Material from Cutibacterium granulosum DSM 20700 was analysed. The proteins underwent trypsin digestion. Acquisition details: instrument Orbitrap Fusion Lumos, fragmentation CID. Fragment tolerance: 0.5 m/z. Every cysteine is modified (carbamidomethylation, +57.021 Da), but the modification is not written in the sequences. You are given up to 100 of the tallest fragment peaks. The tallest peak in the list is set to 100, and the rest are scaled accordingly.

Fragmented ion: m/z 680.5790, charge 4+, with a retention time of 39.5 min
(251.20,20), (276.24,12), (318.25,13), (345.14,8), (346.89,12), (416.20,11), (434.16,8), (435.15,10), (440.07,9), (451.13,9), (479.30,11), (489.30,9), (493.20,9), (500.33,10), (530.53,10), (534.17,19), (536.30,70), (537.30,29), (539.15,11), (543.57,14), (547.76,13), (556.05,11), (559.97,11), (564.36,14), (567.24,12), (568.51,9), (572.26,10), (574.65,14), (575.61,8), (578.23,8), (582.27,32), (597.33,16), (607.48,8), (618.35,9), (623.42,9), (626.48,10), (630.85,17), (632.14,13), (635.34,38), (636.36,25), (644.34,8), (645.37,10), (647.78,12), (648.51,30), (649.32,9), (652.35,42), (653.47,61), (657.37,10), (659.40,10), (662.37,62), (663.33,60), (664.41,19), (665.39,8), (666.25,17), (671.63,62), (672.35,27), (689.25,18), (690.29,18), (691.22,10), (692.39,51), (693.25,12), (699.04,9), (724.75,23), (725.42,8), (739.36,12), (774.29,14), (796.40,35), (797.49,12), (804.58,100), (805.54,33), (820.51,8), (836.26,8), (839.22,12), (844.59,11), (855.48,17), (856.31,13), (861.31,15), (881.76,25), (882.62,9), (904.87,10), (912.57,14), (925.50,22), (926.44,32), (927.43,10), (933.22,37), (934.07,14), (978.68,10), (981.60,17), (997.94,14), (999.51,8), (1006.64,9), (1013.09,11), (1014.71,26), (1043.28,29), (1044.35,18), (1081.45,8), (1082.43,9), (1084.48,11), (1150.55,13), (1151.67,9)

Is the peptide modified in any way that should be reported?
No modification to report.

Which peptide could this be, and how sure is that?
  HLGNNVGYGSICAAGDHANTLHWVR, probability 99%

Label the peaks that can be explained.
mz,ion
597.33,y4
925.50,y7
653.47,y11²⁺
804.58,y14²⁺
933.22,y17²⁺
1014.71,y18²⁺
1043.28,y19²⁺
251.20,b2
536.30,b5
635.34,b6
318.25,b6²⁺
692.39,b7
855.48,b8
999.51,b10
500.33,b10²⁺
672.35,b13²⁺
644.34,y11-H2O²⁺
618.35,b6-NH3
537.30,b5 iso1
693.25,b7 iso1